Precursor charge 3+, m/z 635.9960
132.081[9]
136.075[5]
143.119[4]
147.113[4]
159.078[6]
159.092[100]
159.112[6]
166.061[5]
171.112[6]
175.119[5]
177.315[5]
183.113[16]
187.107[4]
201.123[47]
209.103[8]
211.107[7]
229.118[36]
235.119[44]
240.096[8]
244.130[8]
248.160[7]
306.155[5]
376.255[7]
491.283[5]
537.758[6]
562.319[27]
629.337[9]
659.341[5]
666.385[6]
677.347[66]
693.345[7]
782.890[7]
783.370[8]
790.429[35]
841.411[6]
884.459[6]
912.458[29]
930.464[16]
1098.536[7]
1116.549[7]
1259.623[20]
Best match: EVLPHAPDAWIDADKTK
Confidence: very strong, 99%
Mods: none
Formula: C86H132N22O27
Theoretical neutral mass: 1904.9632 Da
Protein: site-specific DNA-methyltransferase (adenine-specific) (CCNA_00656, A0A0H3C6A9)
Taxon: Caulobacter vibrioides
Precursor neutral mass: 1904.966 Da
Assigned peaks:
147.113 → y1
248.160 → y2
376.255 → y3
491.283 → y4
562.319 → y5
677.347 → y6
790.429 → y7
1259.623 → y11
782.890 → y14++
229.118 → b2
930.464 → b9
1116.549 → b10
659.341 → y6-H2O
211.107 → b2-H2O
629.337 → b6-H2O
841.411 → b8-H2O
912.458 → b9-H2O
1098.536 → b10-H2O
201.123 → a2
209.103 → internal-HA
235.119 → internal-PH
244.130 → internal-DK
306.155 → internal-PHA
159.092 → immonium W

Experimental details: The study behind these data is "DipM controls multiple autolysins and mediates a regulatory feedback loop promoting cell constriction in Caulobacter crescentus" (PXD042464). The sample derives from Caulobacter vibrioides. Formaldehyde-crosslinked cells grown in M2G with xylose were lysed (French press, Triton X-100), anti-FLAG magnetic bead pull-down, on-bead trypsin digestion, C18 cleanup, LC-MS/MS on Q Exactive Plus. Experimental condition: strain: NA1000 derivative; material: cells; extract: anti-FLAG co-immunoprecipitation after formaldehyde crosslinking. Proteolytic enzyme: trypsin. Which instrument and fragmentation? Q Exactive Plus and HCD.